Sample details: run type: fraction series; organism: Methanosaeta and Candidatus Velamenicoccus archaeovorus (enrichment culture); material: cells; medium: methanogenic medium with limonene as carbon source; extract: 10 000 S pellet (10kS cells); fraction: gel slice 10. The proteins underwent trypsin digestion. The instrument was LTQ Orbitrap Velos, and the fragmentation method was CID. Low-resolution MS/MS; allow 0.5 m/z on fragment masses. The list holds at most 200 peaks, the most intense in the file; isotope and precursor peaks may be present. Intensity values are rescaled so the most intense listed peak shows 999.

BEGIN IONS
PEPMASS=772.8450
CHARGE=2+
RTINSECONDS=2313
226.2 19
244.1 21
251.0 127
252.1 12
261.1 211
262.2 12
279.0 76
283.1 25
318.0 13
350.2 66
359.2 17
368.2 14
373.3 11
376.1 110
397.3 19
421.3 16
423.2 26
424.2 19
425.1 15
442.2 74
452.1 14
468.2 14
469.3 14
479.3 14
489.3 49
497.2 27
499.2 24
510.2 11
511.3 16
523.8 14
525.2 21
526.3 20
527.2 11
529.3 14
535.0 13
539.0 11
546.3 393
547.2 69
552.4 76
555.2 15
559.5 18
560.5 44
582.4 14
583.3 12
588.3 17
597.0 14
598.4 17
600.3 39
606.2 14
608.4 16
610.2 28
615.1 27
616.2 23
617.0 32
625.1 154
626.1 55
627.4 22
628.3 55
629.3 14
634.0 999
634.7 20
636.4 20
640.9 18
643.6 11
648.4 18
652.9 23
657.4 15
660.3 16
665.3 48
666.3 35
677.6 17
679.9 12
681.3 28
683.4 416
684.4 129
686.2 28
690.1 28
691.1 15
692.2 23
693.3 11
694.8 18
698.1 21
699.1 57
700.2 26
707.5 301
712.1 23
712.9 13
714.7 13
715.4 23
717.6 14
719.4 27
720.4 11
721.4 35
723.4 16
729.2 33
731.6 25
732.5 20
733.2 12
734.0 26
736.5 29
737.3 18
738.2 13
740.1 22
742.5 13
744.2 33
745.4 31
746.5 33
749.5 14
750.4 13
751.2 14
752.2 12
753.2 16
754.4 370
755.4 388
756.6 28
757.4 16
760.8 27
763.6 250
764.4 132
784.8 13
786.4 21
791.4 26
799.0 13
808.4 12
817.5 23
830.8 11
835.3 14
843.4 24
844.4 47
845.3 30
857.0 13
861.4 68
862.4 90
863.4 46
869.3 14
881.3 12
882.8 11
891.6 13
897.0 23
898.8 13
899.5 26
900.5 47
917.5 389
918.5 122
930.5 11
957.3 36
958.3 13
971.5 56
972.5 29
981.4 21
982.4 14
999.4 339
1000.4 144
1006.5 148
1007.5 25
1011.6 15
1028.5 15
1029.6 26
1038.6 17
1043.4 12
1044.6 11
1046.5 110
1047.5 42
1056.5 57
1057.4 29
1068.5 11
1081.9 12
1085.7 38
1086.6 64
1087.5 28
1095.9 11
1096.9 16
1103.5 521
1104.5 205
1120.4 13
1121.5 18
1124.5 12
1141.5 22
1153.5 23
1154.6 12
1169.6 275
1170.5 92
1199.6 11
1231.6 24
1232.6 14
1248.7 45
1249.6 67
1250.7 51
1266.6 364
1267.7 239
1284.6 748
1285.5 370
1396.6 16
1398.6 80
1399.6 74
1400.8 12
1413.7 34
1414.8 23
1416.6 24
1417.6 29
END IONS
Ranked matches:
- MFYGEYAHGIDNK (99%)
Modified residues: none
Calculated monoisotopic mass: 1543.6766 Da
Matched intensity: 70%
Annotated peaks: 634.0 (y11^2); 1284.6 (b11); 1103.5 (y10); 683.4 (y6); 546.3 (y5); 917.5 (y8); 754.4 (y7); 1285.5 (b11 iso1); 1266.6 (y11); 999.4 (b8); 707.5 (y12^2); 1169.6 (b10); 763.6 (prec-H2O^2); 1267.7 (y11 iso1); 261.1 (b2-H2O or y2); 1104.5 (y10 iso1); 625.1 (y11-H2O^2); 1000.4 (b8 iso1); 684.4 (y6 iso1); 251.0 (a2); 918.5 (y8 iso1); 376.1 (y3); 1046.5 (y9); 1170.5 (b10 iso1); 862.4 (b7); 1398.6 (b12); 442.2 (b3); 1399.6 (b12 iso1); 547.2 (y5 iso1); 1249.6 (y11-NH3); 1056.5 (b9); 628.3 (b5); 1250.7 (y11-NH3 iso1); 489.3 (y4); 665.3 (y6-H2O); 900.5 (y8-NH3); 844.4 (b7-H2O); 863.4 (b7 iso1); 1047.5 (y9 iso1); 600.3 (a5); 1413.7 (y12); 845.3 (b7-H2O iso1); 736.5 (y7-H2O); 1057.4 (b9 iso1); 610.2 (b5-H2O); 899.5 (y8-H2O); 791.4 (b6); 499.2 (b4); 1414.8 (y12 iso1); 1141.5 (a10); 244.1 (y2-NH3); 981.4 (b8-H2O); 629.3 (b5 iso1); 982.4 (b8-H2O iso1)